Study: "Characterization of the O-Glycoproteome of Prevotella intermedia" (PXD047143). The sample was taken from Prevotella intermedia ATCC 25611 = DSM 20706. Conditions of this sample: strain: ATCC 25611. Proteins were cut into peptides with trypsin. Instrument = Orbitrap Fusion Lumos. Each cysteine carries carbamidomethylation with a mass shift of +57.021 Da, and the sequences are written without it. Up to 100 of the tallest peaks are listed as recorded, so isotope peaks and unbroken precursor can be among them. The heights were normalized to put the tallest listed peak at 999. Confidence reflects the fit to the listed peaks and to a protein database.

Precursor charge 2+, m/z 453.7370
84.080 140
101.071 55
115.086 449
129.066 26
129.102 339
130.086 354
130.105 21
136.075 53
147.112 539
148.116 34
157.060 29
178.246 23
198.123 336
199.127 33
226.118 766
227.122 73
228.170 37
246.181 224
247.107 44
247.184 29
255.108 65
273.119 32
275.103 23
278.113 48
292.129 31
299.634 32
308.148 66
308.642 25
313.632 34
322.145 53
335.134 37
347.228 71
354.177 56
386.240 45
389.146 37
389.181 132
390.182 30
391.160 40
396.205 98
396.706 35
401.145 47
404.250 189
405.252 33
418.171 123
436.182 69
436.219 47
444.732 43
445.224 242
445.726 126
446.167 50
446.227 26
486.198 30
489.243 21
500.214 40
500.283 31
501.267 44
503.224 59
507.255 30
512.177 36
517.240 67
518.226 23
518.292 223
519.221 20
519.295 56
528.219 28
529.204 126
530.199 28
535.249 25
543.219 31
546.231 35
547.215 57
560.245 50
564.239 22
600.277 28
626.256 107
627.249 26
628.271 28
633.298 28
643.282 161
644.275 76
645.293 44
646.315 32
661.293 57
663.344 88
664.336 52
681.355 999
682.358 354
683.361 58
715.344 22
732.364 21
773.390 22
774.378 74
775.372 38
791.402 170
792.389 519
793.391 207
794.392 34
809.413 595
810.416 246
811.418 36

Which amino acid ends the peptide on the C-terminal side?
Lysine (K)

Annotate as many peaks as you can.
- 84.080: immonium K-NH3
- 101.071: immonium Q
- 129.102: y1-H2O
- 130.086: y1-NH3
- 130.105: y1-H2O isotope
- 136.075: immonium Y
- 147.112: y1
- 148.116: y1 isotope
- 198.123: a2
- 199.127: a2 isotope
- 226.118: b2
- 227.122: b2 isotope
- 228.170: y2-H2O
- 246.181: y2
- 247.184: y2 isotope
- 255.108: internal NGT-H2O
- 273.119: internal NGT
- 278.113: internal YN
- 292.129: internal QY
- 335.134: internal YNG
- 347.228: y3
- 386.240: y4-H2O
- 389.181: b3
- 390.182: b3 isotope
- 396.205: y7-H2O²⁺
- 396.706: y7-H2O²⁺ isotope
- 404.250: y4
- 405.252: y4 isotope
- 436.182: internal YNGT
- 444.732: parent-H2O²⁺
- 445.224: parent-NH3²⁺
- 445.726: parent-NH3²⁺ isotope
- 446.227: parent-NH3²⁺ 2nd isotope
- 486.198: b4-NH3
- 500.283: y5-H2O
- 501.267: y5-NH3
- 503.224: b4
- 518.292: y5
- 519.295: y5 isotope
- 543.219: b5-NH3
- 560.245: b5
- 633.298: a6
- 643.282: b6-H2O
- 661.293: b6
- 663.344: y6-H2O
- 681.355: y6
- 682.358: y6 isotope
- 683.361: y6 2nd isotope
- 791.402: y7-H2O
- 792.389: y7-NH3
- 793.391: y7-NH3 isotope
- 794.392: y7-NH3 2nd isotope
- 809.413: y7
- 810.416: y7 isotope
- 811.418: y7 2nd isotope

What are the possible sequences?
PQYNGTVK, 99%

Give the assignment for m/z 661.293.
For m/z 661.293, the assignment is b6: the first 6 residues (PQYNGT), charge 1+.

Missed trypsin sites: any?
None were missed.